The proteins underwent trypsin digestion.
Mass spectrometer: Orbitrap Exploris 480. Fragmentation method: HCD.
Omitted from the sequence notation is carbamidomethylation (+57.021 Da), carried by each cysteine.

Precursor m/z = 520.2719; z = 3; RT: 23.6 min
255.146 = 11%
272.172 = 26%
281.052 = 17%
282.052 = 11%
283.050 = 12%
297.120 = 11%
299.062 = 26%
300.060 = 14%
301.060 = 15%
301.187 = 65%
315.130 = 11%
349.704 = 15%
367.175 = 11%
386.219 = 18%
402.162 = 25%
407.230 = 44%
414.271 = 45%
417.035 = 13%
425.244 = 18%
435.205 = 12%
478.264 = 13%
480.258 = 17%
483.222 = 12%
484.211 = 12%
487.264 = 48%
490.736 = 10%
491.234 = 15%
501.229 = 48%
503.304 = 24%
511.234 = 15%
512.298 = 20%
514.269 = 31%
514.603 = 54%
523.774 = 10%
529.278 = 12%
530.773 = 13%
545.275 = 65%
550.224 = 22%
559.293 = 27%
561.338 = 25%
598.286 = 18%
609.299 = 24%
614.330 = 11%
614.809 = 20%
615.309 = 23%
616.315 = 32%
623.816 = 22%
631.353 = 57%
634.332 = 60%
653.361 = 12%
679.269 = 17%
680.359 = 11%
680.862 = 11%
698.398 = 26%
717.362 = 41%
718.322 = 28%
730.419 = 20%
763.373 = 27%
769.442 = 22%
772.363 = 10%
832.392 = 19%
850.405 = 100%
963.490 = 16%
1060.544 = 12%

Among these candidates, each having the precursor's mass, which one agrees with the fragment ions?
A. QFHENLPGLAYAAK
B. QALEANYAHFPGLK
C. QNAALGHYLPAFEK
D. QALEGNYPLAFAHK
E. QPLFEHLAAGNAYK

The answer is B, QALEANYAHFPGLK. b and y ion matches: 0 for A, 9 for B, 0 for C, 5 for D and 1 for E.

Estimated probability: 0.99
Peak identities: 297.120 is int EAN-H2O, 315.130 is int EAN, 349.704 is y6²⁺, 414.271 is y4, 490.736 is b9-H2O²⁺, 514.269 is prec-H2O³⁺, 514.603 is prec-H2O³⁺ 13C, 523.774 is y9²⁺, 559.293 is y10²⁺, 561.338 is y5, 609.299 is b6-H2O, 614.809 is y11-H2O²⁺, 615.309 is y11-H2O²⁺ 13C, 623.816 is y11²⁺, 680.359 is y12²⁺, 680.862 is y12²⁺ 13C, 698.398 is y6, 769.442 is y7, 772.363 is b7-H2O